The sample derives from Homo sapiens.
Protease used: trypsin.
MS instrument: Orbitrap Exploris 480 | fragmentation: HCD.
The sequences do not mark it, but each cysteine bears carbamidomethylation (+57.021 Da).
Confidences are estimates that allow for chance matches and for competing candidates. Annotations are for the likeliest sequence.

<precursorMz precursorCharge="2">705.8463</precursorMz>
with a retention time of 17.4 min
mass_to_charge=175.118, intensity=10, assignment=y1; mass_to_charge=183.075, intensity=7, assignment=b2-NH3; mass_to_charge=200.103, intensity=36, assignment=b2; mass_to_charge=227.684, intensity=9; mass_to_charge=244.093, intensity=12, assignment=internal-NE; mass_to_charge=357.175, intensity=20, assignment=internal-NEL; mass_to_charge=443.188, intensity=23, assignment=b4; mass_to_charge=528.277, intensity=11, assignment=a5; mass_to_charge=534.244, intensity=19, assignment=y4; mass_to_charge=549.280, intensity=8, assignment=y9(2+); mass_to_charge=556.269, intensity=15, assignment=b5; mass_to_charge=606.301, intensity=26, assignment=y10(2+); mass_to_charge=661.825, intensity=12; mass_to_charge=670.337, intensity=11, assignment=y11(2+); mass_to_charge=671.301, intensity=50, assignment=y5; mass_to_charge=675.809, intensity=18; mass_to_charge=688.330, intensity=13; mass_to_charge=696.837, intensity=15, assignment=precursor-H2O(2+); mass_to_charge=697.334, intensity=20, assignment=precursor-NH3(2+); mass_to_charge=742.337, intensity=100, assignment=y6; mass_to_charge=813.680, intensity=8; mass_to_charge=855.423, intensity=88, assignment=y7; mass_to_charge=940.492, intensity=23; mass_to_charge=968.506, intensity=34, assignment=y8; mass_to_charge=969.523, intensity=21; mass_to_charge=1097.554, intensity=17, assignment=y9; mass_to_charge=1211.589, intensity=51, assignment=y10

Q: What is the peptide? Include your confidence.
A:
* AQNELIAHCQAR, probability 0.99

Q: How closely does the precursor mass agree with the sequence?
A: The error is -3.8 ppm, given a calculated m/z of 705.8490.

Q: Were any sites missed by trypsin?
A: Zero.